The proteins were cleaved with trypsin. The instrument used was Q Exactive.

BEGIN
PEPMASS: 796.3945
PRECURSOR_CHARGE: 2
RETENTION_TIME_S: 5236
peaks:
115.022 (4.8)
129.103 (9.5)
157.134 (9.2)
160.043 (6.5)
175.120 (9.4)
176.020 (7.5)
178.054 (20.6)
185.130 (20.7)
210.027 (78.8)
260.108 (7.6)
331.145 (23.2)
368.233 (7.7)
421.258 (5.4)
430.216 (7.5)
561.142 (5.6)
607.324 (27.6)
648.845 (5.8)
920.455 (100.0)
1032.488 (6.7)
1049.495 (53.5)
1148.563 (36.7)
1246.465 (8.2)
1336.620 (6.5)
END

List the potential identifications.
* IAAGMVEPTDGEVFR, probability 99%

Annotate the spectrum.
157.134	a2
175.120	y1
185.130	b2
260.108	int AGM
331.145	int AAGM
421.258	y3
607.324	y5
920.455	y8
1049.495	y9
1148.563	y10
1336.620	y12

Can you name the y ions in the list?
y1, y3, y5, y8, y9, y10 and y12.

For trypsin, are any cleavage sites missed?
Missed sites: 0.

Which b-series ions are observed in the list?
b2.